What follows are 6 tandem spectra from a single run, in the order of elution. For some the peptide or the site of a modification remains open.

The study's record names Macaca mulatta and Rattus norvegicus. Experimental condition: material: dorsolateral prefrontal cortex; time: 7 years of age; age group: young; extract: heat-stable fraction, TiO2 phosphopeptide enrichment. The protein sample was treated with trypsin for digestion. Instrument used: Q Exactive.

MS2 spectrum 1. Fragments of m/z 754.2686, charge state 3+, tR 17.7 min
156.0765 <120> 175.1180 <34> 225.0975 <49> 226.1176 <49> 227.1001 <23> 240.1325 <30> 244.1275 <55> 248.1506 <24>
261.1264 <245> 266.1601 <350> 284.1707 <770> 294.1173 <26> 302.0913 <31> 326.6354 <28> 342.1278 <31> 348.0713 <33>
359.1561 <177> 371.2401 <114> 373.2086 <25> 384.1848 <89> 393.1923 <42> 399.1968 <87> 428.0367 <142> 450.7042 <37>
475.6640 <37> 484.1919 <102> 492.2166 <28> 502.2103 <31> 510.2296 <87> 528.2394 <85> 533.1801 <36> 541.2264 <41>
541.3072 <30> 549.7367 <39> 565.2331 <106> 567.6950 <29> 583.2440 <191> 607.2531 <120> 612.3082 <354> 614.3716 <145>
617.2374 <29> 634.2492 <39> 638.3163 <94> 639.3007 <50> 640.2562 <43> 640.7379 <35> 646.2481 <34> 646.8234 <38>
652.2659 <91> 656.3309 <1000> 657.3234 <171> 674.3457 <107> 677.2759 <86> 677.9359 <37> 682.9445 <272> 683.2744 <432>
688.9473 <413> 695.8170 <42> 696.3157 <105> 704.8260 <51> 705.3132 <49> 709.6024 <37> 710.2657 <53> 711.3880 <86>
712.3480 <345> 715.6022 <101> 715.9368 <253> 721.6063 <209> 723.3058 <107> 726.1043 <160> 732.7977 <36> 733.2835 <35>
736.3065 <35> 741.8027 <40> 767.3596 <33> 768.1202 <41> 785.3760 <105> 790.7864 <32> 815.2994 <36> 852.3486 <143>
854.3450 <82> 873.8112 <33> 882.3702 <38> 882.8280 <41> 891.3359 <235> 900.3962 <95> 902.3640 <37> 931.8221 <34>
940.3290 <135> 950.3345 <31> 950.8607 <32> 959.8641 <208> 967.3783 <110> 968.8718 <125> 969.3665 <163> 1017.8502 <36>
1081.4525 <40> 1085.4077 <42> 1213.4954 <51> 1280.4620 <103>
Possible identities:
  KDDSHS[Phospho]AEDS[Phospho]EDEKEDHK	secure
Modifications: phosphorylation on S6 and phosphorylation on S10
Chemical formula: C82H127N25O46P2
Matched peaks:
int SH: 225.10
b2-H2O: 226.12
b2-NH3: 227.10
b2: 244.13
y2-H2O: 266.16
y2: 284.17
b6-H3PO4++: 326.64
b3-NH3: 342.13
b3: 359.16
y6-H2O++: 384.18
y6++: 393.19
y3: 399.20
y7++: 450.70
b8++: 475.66
b9-H3PO4++: 484.19
int EDEK: 502.21
y4-H2O: 510.23
y4: 528.24
b9++: 533.18
y9-H3PO4++: 549.74
b5-H2O: 565.23
b10-H3PO4++: 567.70
b5: 583.24
y10-H3PO4++: 607.25
y5-H2O: 638.32
y5-NH3: 639.30
b6-H3PO4: 652.27
y5: 656.33
precursor-H3PO4+++: 721.61
b7-H3PO4: 723.31
y6-H2O: 767.36
y6: 785.38
y13-H3PO4++: 790.79
b8-H3PO4: 852.35
y7: 900.40
b16-H3PO4++: 940.33
b9-H3PO4: 967.38
y17-H3PO4++: 1017.85
y10-H3PO4: 1213.50

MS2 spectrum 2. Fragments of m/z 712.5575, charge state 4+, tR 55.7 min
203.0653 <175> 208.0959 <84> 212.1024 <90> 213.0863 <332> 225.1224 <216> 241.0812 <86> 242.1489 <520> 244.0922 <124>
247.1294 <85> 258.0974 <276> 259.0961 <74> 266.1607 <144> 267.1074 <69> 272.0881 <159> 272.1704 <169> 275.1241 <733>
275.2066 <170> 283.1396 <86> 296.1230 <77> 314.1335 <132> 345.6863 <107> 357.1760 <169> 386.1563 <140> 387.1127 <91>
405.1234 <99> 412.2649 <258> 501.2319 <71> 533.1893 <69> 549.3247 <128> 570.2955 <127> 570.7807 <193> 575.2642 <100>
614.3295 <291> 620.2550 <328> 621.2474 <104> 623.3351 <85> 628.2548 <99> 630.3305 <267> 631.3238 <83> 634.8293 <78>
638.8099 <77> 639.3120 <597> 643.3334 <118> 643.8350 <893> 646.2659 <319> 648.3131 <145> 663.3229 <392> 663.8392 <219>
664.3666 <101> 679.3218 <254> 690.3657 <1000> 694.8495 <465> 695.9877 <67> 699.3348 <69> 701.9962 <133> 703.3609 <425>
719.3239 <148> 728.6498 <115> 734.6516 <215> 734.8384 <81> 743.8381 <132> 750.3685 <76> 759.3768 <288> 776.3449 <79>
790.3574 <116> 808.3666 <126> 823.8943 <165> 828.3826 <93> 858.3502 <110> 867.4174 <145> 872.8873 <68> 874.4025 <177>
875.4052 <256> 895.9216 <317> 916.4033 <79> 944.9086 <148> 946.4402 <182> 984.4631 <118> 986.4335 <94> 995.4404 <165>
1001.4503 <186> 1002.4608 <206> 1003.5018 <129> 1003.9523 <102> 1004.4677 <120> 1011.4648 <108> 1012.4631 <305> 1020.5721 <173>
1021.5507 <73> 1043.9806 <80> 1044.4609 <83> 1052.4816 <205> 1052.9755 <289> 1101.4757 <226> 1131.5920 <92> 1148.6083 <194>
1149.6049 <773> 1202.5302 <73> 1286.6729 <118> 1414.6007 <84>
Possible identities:
  LQDSSDPDTGSEEEGSSRLS[Phospho]PPHSPR	uncertain
  LQDSSDPDTGSEEEGSS[Phospho]RLSPPHSPR	outside chance
  LQDSSDPDTGSEEEGS[Phospho]SRLSPPHSPR	outside chance
The site of the modification is ambiguous.
Matched peaks (top candidate):
b2-NH3: 225.12
b2: 242.15
y2: 272.17
int PDT-H2O: 296.12
int PDT: 314.13
y6++: 345.69
b3: 357.18
int DSSD: 405.12
b6-H2O: 628.25
y12-H3PO4++: 630.33
b6: 646.27
y12++: 679.32
y6: 690.37
y13-H3PO4++: 694.85
y20+++: 734.65
y13-H2O++: 734.84
y13++: 743.84
y14++: 808.37
y15-H3PO4++: 823.89
b8: 858.35
y16-H3PO4++: 867.42
y15++: 872.89
y17-H3PO4++: 895.92
y16++: 916.40
y17++: 944.91
y18-H3PO4++: 946.44
y18-H2O++: 986.43
y18++: 995.44
y19-H3PO4++: 1003.95
y20-H3PO4++: 1052.48
y20-H3PO4++ iso1: 1052.98
y20++: 1101.48

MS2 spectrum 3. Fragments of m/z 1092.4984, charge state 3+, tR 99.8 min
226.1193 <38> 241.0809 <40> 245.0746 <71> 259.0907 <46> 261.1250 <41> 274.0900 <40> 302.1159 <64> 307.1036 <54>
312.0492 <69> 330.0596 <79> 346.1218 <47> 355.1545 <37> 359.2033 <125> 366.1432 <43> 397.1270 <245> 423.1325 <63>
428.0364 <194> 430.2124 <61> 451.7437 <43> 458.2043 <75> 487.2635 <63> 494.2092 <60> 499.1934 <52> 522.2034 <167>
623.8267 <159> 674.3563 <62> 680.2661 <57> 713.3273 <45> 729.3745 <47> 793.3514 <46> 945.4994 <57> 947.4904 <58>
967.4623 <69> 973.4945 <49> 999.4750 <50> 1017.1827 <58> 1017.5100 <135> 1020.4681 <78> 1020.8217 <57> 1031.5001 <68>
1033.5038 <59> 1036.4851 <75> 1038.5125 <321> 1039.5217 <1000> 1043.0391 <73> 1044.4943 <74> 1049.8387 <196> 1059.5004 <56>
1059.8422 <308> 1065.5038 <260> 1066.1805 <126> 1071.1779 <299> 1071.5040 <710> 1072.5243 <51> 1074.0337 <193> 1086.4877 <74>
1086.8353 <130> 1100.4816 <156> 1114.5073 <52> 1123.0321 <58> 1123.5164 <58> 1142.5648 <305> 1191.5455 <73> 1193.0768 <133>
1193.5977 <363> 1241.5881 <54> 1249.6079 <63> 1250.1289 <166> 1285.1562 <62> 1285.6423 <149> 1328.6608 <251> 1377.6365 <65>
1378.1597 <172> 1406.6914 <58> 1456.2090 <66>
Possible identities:
  M[Oxidation]AM[Oxidation]GVSALTHS[Phospho]PSSSSISSVSSVASSVGGRPSR	probable
Modifications: oxidation on M1, oxidation on M3 and phosphorylation on S11
Chemical formula: C128H220N41O53PS2
Matched peaks:
b3-CH4SO: 302.12
y3: 359.20
b4: 423.13
y9++: 451.74
b5-CH4SO: 458.20
y10++: 487.26
a5: 494.21
b5: 522.20
y13++: 623.83
b7: 680.27
b8: 793.35
y20++: 947.49
b10-CH4SO: 967.46
y22++: 1039.52
precursor-H3PO4+++: 1059.84
y23-H3PO4++: 1074.03
precursor-H2O+++: 1086.49
precursor-NH3+++: 1086.84
b11-H3PO4: 1100.48
y23-NH3++: 1114.51
y23++: 1123.03
y24-H3PO4++: 1142.56
y24++: 1191.55
y25-H3PO4++: 1193.08
y27-H3PO4++: 1285.16
y28-H3PO4++: 1328.66
y28++: 1377.64
y30-H3PO4++: 1406.69

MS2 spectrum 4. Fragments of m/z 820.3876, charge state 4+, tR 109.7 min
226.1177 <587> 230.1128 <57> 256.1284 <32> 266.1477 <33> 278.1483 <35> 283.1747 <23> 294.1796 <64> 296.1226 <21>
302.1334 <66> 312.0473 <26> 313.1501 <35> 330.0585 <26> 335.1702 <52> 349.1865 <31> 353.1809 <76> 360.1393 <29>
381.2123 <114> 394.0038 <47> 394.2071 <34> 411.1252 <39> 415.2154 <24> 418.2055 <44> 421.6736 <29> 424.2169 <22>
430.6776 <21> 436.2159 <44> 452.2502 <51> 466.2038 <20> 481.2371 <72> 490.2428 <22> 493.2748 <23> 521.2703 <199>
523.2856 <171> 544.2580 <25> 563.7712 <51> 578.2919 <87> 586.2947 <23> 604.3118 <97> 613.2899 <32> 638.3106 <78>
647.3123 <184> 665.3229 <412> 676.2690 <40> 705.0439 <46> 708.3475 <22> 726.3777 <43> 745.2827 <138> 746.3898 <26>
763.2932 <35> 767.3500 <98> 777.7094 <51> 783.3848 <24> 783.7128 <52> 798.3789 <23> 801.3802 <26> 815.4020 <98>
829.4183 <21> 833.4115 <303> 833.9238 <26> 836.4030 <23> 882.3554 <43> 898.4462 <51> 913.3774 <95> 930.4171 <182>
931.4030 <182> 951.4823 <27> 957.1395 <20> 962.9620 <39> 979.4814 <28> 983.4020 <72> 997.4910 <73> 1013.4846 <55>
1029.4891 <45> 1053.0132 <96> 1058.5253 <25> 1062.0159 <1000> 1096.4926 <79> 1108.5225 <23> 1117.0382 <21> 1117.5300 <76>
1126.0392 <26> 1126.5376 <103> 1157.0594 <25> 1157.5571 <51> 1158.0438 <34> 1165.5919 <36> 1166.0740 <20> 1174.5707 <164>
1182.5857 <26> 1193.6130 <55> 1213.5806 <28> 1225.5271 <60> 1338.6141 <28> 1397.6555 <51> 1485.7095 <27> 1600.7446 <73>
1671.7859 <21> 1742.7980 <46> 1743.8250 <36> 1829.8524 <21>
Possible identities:
  TQT[Phospho]PPASPAPQPTEERLPSSPVYEDAASFK	secure
Modifications: phosphorylation on T3
Chemical formula: C141H217N36O52P
Matched peaks:
int PQ: 226.12
b2: 230.11
int PAS: 256.13
int PPA: 266.15
y2: 294.18
b3-H3PO4: 313.15
int PPAS: 353.18
int TEE: 360.14
y3: 381.21
int PAPQ: 394.21
b3: 411.13
int PQPT: 424.22
y4: 452.25
int PPASPA: 521.27
y5: 523.29
y10++: 563.77
b6-H3PO4: 578.29
int PTEER: 613.29
y6: 638.31
b7-H3PO4: 665.32
b6: 676.27
y19+++: 708.35
int PTEERL: 726.38
b7-H2O: 745.28
b7: 763.29
y7: 767.35
y21+++: 783.38
y21+++ iso1: 783.71
b9-H3PO4: 833.41
y15++: 833.92
y16++: 898.45
b9-H2O: 913.38
y8: 930.42
b9: 931.40
y17++: 962.96
y18++: 1013.48
y9: 1029.49
y19-H2O++: 1053.01
b11-H3PO4: 1058.53
y19++: 1062.02
y10-H2O: 1108.52
y20-H2O++: 1117.04
y20-NH3++: 1117.53
y20++: 1126.04
y10: 1126.54
y21++: 1174.57
y11: 1213.58
y13: 1397.66

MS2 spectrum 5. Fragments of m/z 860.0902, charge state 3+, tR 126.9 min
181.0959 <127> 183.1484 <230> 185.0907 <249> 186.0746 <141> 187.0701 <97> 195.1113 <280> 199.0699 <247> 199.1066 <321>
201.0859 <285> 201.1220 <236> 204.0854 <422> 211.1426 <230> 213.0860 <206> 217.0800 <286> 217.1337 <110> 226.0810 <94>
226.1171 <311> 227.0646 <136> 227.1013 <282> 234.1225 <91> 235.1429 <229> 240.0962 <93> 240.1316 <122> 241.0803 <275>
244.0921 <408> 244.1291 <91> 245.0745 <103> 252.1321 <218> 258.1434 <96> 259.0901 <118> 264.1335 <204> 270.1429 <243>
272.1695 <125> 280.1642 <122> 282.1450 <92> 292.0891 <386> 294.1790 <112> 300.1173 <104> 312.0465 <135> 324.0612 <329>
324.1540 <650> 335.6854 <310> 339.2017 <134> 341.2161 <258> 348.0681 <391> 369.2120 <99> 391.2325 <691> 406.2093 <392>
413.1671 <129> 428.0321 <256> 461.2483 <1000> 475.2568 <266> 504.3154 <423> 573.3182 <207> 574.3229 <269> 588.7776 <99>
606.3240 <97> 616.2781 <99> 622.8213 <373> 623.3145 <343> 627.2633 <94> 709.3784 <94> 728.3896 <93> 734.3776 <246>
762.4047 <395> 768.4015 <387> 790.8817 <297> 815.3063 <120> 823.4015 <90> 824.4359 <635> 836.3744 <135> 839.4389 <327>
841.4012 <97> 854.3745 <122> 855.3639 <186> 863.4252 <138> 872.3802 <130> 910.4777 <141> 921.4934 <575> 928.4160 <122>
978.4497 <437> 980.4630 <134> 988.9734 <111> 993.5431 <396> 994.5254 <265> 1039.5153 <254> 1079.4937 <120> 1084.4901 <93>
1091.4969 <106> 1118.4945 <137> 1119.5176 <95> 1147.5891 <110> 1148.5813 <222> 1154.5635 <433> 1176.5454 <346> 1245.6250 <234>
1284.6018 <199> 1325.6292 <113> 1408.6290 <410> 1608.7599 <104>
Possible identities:
  VYKLPT[Phospho]AVSLYSPTDEQSIMQK	uncertain
  VYKLPTAVS[Phospho]LYSPTDEQSIMQK	outside chance
  VYKLPTAVSLYS[Phospho]PTDEQSIMQK	outside chance
The site of the modification is ambiguous.
Matched peaks (top candidate):
a2: 235.14
y2-NH3: 258.14
b3: 391.23
y3: 406.21
b4: 504.32
y10++: 588.78
y5: 606.32
y6: 734.38
y7: 863.43
y8: 978.45
y18-H3PO4++: 988.97
b9: 1039.52
y9: 1079.49
y10: 1176.55
y12-H2O: 1408.63
y14-H2O: 1608.76

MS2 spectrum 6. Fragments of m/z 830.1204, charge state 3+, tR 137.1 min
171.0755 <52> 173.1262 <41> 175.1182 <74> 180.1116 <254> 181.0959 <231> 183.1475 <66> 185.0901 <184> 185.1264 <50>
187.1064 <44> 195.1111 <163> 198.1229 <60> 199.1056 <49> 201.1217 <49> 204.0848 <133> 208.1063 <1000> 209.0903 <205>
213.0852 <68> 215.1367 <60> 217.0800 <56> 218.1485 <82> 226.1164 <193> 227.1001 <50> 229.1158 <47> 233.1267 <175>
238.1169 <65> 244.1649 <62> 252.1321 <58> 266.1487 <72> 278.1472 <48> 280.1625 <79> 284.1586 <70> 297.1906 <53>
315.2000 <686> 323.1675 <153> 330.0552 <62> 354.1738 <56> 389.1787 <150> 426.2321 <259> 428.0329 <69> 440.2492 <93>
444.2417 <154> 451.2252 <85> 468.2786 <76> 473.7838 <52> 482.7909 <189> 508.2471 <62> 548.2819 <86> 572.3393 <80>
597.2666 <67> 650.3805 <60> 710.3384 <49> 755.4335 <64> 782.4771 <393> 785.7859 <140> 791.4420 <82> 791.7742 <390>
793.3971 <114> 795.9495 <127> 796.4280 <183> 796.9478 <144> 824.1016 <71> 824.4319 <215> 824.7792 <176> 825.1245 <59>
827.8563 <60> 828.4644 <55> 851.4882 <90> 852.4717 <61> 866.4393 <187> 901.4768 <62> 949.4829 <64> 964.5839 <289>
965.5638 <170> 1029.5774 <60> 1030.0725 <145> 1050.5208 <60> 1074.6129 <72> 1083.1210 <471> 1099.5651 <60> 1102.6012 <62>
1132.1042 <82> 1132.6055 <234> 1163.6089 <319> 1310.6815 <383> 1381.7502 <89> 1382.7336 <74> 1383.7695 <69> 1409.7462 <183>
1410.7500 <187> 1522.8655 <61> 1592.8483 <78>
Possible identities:
  QPPYQLRPSLFVLS[Phospho]PIKEPAK	probable
Modifications: phosphorylation on S14
Chemical formula: C114H183N28O32P
Matched peaks:
int PS: 185.09
int PP: 195.11
a2: 198.12
int EP-CO: 199.11
y2-NH3: 201.12
b2-H2O: 208.11
b2-NH3: 209.09
y2: 218.15
b2: 226.12
int EP: 227.10
y3-H2O: 297.19
y3: 315.20
b3: 323.17
int PYQ: 389.18
y4-H2O: 426.23
y4: 444.24
int PIKE: 468.28
y9-H3PO4++: 482.79
y5: 572.34
b5-NH3: 597.27
b6-NH3: 710.34
y7: 782.48
precursor-H2O+++: 824.10
precursor-NH3+++: 824.43
y8-H3PO4: 851.49
b7-NH3: 866.44
y8: 949.48
y9-H3PO4: 964.58
b9-NH3: 1050.52
y19-H3PO4++: 1083.12
y19++: 1132.10
b10-NH3: 1163.61
b11-NH3: 1310.68
b12-NH3: 1409.75
b12-NH3 iso1: 1410.75